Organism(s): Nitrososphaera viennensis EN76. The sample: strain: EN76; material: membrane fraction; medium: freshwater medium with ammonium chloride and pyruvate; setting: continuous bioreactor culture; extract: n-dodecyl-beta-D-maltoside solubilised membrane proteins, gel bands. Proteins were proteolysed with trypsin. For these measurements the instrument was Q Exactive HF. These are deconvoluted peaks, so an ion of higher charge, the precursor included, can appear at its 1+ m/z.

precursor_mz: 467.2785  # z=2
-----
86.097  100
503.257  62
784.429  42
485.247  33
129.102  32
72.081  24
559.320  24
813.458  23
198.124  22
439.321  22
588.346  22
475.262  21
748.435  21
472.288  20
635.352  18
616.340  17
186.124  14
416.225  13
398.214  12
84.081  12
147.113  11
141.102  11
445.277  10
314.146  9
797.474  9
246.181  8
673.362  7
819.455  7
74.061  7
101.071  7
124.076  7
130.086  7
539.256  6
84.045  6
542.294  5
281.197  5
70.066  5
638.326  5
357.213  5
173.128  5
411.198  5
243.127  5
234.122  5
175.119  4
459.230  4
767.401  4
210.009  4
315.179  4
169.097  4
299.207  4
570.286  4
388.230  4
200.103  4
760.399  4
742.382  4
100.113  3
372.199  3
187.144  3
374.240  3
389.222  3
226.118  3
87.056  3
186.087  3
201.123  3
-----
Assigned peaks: y1+ +R = 175.12, y4+ +PTV = 472.29, y5+ +Y = 635.35, y6+ +L = 748.44, b2+ +GK = 186.12, b3+ +L = 299.21, b5+ +YP = 559.32, b2-NH3+ = 169.10, b3-H2O+ = 281.20, b5-NH3+ = 542.29, immonium P = 70.07, immonium V = 72.08, immonium T = 74.06, immonium K-NH3 = 84.08, immonium L/I = 86.10
Peptide: GKLYPTVR, 99%
Modifications: none
Theoretical neutral mass: 932.5444 Da
Precursor mass error: -2.0 ppm
Bonds covered: 5 of 7
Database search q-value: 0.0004
Observed mass: 932.542 Da